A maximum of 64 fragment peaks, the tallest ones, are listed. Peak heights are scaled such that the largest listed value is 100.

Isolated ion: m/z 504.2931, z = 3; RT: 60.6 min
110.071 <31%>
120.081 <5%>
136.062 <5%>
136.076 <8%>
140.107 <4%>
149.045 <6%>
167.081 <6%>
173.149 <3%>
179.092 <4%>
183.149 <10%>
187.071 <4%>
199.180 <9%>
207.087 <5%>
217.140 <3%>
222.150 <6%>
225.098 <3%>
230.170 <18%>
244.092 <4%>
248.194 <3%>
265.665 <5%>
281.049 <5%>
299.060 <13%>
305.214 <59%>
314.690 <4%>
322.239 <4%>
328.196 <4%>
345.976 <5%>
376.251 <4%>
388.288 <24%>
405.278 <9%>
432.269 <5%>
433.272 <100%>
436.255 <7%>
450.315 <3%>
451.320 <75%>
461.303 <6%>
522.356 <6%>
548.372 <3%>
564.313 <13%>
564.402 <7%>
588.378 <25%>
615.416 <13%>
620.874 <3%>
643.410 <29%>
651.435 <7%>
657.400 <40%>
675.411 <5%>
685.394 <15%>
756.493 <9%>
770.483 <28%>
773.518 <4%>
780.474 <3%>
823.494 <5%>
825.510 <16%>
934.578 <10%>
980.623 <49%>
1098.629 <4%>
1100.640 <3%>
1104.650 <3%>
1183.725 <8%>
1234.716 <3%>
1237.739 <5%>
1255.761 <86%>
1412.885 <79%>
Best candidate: [+304.2071]-QPLLS[+79.9663]HK[+304.2071] - 99%
Modifications: a TMTpro tag on the N-terminus, phosphorylation on S5 and a TMTpro tag on K7
Molecular formula: C53[13C]14H114N13[15N]4O19P
Precursor neutral mass: 1509.857 Da
Stretches of unproven order: P2-L3
Matched peaks:
ion	m/z
immonium H	110.071
tag ion	305.214
a1	405.278
b1	433.272
y1	451.320
y2	588.378
a3	615.416
b3	643.410
y3-H3PO4	657.400
b4	756.493
y4-H3PO4	770.483
b5-H3PO4	825.510
y6-H3PO4	980.623

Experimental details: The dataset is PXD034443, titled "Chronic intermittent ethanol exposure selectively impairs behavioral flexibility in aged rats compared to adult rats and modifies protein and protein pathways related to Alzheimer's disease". Organism(s): Rattus norvegicus. The sample: material: hippocampus; time: young adult (8 weeks old at start); extract: phosphopeptide enrichment; tmt mix: ethanol gavage and water gavage rats; fraction: 10. The sample was digested using trypsin. Instrument | Q Exactive HF.